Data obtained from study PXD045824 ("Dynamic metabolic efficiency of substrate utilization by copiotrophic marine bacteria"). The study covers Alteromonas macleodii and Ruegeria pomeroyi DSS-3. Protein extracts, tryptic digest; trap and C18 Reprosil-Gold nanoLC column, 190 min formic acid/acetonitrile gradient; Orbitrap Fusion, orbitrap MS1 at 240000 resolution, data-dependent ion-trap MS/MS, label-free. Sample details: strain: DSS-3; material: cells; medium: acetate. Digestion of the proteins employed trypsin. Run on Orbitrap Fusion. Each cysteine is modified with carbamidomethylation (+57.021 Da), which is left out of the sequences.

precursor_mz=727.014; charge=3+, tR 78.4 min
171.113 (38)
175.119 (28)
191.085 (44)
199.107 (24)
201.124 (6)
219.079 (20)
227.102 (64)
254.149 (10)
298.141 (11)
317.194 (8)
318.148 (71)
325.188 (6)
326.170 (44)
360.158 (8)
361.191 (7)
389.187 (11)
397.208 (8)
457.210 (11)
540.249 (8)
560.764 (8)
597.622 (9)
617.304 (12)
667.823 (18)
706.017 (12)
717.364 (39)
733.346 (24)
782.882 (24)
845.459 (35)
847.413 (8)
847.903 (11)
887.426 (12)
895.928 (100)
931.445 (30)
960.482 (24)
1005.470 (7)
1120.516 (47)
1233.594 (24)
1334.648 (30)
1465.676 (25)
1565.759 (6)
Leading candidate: GLM[+15.9949]APEVMTLCDKGNTQAAR
Posterior probability: 99%
Mods: oxidation on M3
Formula: C88H151N27O31S3
Theoretical neutral mass: 2178.0231 Da
Bond coverage: 14 of 19
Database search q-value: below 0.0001
Species: Ruegeria pomeroyi
Residues the ladder does not order: G1-L2, G14-Q17
Fragment assignments: 895.928 (y(16)^2+), 318.148 (b(3)), 227.102 (int. PE), 1120.516 (y(10)), 326.170 (int. PEV), 191.085 (int. M[+15.9949]A-CO), 717.364 (y(7)), 171.113 (b(2)), 845.459 (y(8)), 1334.648 (y(12)), 931.445 (y(17)^2+), 175.119 (y(1)), 1465.676 (y(13)), 1233.594 (y(11)), 782.882 (y(14)^2+), 960.482 (y(9)), 733.346 (y(13)^2+), 199.107 (int. PE-CO), 219.079 (int. M[+15.9949]A), 667.823 (y(12)^2+), 617.304 (y(11)^2+), 887.426 (y(16)-NH3^2+), 457.210 (int. PEVM), 298.141 (int. APE), 389.187 (b(4)), 254.149 (b(3)-CH4SO), 847.413 (y(15)^2+), 317.194 (y(3)), 397.208 (int. APEV), 560.764 (y(10)^2+), 360.158 (int. EVM), 361.191 (a(4)), 325.188 (b(4)-CH4SO)